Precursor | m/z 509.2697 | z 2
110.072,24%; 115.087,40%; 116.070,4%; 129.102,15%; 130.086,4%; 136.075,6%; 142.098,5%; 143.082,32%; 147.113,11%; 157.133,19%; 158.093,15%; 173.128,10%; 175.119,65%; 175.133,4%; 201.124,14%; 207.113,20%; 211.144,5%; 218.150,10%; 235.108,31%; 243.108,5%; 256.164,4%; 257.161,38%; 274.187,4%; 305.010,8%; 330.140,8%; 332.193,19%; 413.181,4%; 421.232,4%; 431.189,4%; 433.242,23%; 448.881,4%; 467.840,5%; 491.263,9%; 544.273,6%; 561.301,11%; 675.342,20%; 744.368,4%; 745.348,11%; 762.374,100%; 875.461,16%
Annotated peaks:
- a2, 115.087
- y1-H2O, 129.102
- y1-NH3, 130.086
- b2, 143.082
- y1, 147.113
- y2-NH3, 201.124
- y2, 218.150
- internal-NQ, 243.108
- b3, 256.164
- internal-SNQ, 330.140
- y3, 332.193
- internal-SNQT, 431.189
- y4, 433.242
- y5-NH3, 544.273
- y5, 561.301
- y6, 675.342
- y7-H2O, 744.368
- y7-NH3, 745.348
- y7, 762.374
- y8, 875.461
Putative peptide: AAISNQTNAK [confident, 99%]
Modified residues: none; Bond coverage: 8 of 9; Order taken from the database: none

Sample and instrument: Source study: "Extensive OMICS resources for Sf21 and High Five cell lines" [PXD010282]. Species in the dataset: Spodoptera frugiperda and Trichoplusia ni. The sample: strain: Sf21; material: cells; extract: tryptic peptides, high pH reversed-phase prefractionated; method: MaxQuant Andromeda peak list, HCD FTMS. The protease here was trypsin. The peak lists were processed by MaxQuant, which moves fragments of known charge to their 1+ m/z.